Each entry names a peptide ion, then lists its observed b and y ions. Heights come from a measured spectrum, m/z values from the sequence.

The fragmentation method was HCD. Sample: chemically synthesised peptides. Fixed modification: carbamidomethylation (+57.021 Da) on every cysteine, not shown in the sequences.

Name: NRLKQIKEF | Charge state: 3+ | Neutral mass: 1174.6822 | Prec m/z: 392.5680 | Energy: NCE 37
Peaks
166.086 (rel. 77.0) (y1)
271.151 (rel. 100.0) (b2)
320.698 (rel. 17.0) (b5(2+))
384.235 (rel. 33.0) (b3)
423.224 (rel. 27.0) (y3)
512.330 (rel. 82.0) (b4)
640.389 (rel. 39.0) (b5)
753.473 (rel. 14.0) (b6)

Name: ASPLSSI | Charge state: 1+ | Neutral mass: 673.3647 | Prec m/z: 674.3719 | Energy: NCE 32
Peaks
132.102 (rel. 7.0) (y1)
159.076 (rel. 4.0) (b2)
219.134 (rel. 8.0) (y2)
256.129 (rel. 20.0) (b3)
306.166 (rel. 15.0) (y3)
369.213 (rel. 20.0) (b4)
456.245 (rel. 11.0) (b5)
516.303 (rel. 100.0) (y5)

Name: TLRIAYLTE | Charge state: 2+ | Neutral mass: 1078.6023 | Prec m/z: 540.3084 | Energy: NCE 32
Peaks
148.060 (rel. 60.0) (y1)
215.139 (rel. 11.0) (b2)
249.108 (rel. 86.0) (y2)
359.716 (rel. 3.0) (b6(2+))
362.192 (rel. 2.0) (y3)
371.240 (rel. 8.0) (b3)
466.782 (rel. 6.0) (b8(2+))
484.324 (rel. 5.0) (b4)
555.361 (rel. 25.0) (b5)
718.425 (rel. 91.0) (b6)
831.509 (rel. 100.0) (b7)
865.478 (rel. 5.0) (y7)
932.556 (rel. 22.0) (b8)

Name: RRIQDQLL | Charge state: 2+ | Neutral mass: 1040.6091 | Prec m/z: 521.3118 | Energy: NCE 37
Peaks
132.102 (rel. 6.0) (y1)
245.186 (rel. 4.0) (y2)
277.680 (rel. 5.0) (b4(2+))
313.210 (rel. 2.0) (b2)
335.193 (rel. 100.0) (b5(2+))
399.222 (rel. 22.0) (b6(2+))
426.294 (rel. 1.0) (b3)
455.764 (rel. 7.0) (b7(2+))
554.352 (rel. 1.0) (b4)
669.379 (rel. 9.0) (b5)
729.414 (rel. 4.0) (y6)
797.438 (rel. 3.0) (b6)

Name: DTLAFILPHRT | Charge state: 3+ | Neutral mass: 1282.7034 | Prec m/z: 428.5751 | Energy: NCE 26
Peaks
207.116 (rel. 1.0) (y3(2+))
217.082 (rel. 22.0) (b2)
255.643 (rel. 15.0) (y4(2+))
276.167 (rel. 3.0) (y2)
312.185 (rel. 8.0) (y5(2+))
330.166 (rel. 4.0) (b3)
368.727 (rel. 7.0) (y6(2+))
401.203 (rel. 4.0) (b4)
413.226 (rel. 5.0) (y3)
442.261 (rel. 26.0) (y7(2+))
477.780 (rel. 35.0) (y8(2+))
510.278 (rel. 100.0) (y4)
534.322 (rel. 18.0) (y9(2+))
548.271 (rel. 3.0) (b5)
623.362 (rel. 31.0) (y5)
736.446 (rel. 15.0) (y6)
883.515 (rel. 5.0) (y7)
954.552 (rel. 2.0) (y8)

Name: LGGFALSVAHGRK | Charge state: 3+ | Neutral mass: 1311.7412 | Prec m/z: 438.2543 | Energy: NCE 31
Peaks
147.113 (rel. 14.0) (y1)
171.113 (rel. 28.0) (b2)
228.134 (rel. 12.0) (b3)
249.151 (rel. 3.0) (y4(2+))
284.669 (rel. 4.0) (y5(2+))
334.204 (rel. 4.0) (y6(2+))
360.235 (rel. 16.0) (y3)
375.203 (rel. 2.0) (b4)
377.720 (rel. 20.0) (y7(2+))
434.262 (rel. 28.0) (y8(2+))
446.240 (rel. 6.0) (b5)
469.780 (rel. 36.0) (y9(2+))
497.294 (rel. 25.0) (y4)
543.314 (rel. 10.0) (y10(2+))
568.331 (rel. 35.0) (y5)
571.825 (rel. 31.0) (y11(2+))
600.336 (rel. 100.0) (y12(2+))
667.400 (rel. 19.0) (y6)
754.432 (rel. 54.0) (y7)
867.516 (rel. 19.0) (y8)
938.553 (rel. 7.0) (y9)

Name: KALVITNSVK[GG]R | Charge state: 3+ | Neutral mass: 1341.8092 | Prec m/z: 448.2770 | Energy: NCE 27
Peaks
175.119 (rel. 17.0) (y1)
200.139 (rel. 5.0) (b2)
209.132 (rel. 1.0) (y2(2+))
258.666 (rel. 5.0) (y3(2+))
302.182 (rel. 13.0) (y4(2+))
313.223 (rel. 12.0) (b3)
313.715 (rel. 6.0) (b6(2+))
359.204 (rel. 10.0) (y5(2+))
370.737 (rel. 1.0) (b7(2+))
409.728 (rel. 11.0) (y6(2+))
412.292 (rel. 94.0) (b4)
414.253 (rel. 7.0) (b8(2+))
417.257 (rel. 92.0) (y2)
466.270 (rel. 4.0) (y7(2+))
515.804 (rel. 3.0) (y8(2+))
516.325 (rel. 59.0) (y3)
525.376 (rel. 91.0) (b5)
603.357 (rel. 100.0) (y4)
607.864 (rel. 1.0) (y10(2+))
626.424 (rel. 25.0) (b6)
717.400 (rel. 79.0) (y5)
740.466 (rel. 17.0) (b7)
818.448 (rel. 36.0) (y6)
827.499 (rel. 14.0) (b8)
926.567 (rel. 2.0) (b9)
931.532 (rel. 8.0) (y7)
1030.600 (rel. 2.0) (y8)